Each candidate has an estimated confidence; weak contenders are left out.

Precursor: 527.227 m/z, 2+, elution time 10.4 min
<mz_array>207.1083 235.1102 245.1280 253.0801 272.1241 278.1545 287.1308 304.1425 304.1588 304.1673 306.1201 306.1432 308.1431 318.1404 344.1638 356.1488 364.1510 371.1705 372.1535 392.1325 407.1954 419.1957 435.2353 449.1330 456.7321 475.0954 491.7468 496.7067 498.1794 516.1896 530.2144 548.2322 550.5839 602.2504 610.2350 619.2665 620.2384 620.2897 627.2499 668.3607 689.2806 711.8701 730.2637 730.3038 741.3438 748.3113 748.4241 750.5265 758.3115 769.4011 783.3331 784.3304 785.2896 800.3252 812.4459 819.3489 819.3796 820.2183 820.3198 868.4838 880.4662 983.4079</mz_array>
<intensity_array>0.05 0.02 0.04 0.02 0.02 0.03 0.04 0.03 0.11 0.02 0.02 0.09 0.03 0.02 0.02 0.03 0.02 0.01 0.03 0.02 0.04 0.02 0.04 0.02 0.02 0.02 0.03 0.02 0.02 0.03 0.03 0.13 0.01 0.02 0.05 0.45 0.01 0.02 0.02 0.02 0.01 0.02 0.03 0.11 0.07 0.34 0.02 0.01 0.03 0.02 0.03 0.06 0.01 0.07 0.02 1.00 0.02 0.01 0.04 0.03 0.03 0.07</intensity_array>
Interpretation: AYAEAEDER 0.99
Modifications: none
Chemical formula: C43H64N12O19
Backbone bonds with an ion: 6 of 8
Protein: NADP-dependent malic enzyme (CCNA_02704, A0A0H3CCV7)
Taxon: Caulobacter vibrioides
Peptide ends: one end was not made by the enzyme
Residues whose order the peaks leave open: A1-Y2, E8-R9
Fragment ions:
m/z 235.1102: b2
m/z 272.1241: AEA internal
m/z 278.1545: a3
m/z 287.1308: y2-NH3
m/z 304.1588: y2
m/z 306.1432: b3
m/z 364.1510: YAE internal
m/z 419.1957: y3
m/z 530.2144: y4-H2O
m/z 548.2322: y4
m/z 602.2504: y5-NH3
m/z 619.2665: y5
m/z 730.3038: y6-H2O
m/z 748.3113: y6
m/z 819.3489: y7

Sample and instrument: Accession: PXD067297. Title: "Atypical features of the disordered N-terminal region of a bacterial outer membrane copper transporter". The sample was sourced from Caulobacter vibrioides NA1000. Recorded for this sample: strain: NA1000; medium: PYE. Cleaved with trypsin. Run on timsTOF Pro.